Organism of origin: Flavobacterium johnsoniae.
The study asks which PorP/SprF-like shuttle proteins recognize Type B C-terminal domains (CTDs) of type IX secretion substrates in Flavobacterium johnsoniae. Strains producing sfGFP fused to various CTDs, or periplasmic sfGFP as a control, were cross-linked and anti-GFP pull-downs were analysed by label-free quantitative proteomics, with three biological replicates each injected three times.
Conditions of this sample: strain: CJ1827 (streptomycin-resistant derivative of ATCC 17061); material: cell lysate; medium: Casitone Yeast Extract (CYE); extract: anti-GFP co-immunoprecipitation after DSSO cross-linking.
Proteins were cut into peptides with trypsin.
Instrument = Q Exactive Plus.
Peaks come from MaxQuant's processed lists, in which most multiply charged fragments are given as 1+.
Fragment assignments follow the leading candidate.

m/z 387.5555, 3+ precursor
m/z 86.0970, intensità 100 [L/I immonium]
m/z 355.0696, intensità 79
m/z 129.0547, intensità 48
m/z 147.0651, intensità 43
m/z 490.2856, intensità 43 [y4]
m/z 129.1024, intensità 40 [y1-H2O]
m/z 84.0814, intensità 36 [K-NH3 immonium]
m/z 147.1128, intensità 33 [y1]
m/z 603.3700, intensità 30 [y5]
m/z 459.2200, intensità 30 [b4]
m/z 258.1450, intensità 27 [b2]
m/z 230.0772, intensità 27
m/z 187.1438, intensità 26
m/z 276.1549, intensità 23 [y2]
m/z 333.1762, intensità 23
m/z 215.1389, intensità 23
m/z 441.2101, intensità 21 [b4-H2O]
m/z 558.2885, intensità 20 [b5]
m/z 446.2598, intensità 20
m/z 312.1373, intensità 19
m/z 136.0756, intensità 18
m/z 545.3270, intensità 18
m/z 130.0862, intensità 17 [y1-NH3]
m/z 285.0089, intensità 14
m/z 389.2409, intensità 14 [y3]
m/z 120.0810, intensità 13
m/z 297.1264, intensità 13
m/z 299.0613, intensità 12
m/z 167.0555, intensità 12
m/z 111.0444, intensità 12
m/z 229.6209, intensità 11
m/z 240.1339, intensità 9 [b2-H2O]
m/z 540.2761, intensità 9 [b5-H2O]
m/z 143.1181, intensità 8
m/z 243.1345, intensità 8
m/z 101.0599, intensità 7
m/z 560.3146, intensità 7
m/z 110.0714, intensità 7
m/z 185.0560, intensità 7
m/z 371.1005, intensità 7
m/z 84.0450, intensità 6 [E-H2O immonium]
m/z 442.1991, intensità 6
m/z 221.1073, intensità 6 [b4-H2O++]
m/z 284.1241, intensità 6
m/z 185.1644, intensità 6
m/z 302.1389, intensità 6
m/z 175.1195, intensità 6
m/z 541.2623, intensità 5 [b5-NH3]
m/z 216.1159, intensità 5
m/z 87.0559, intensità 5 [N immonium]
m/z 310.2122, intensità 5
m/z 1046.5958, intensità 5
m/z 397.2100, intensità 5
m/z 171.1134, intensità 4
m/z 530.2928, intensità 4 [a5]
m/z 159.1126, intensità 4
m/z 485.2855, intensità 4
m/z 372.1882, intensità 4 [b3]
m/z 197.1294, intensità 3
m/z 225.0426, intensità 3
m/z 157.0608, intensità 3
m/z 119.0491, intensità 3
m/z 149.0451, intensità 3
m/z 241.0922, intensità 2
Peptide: KENSVITLEK
Probability correct: 99%
Monoisotopic mass: 1159.6449 Da; Precursor mass error: -0.2 ppm; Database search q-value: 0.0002; Precursor neutral mass: 1159.645 Da; Order not shown by the fragments: K1-E2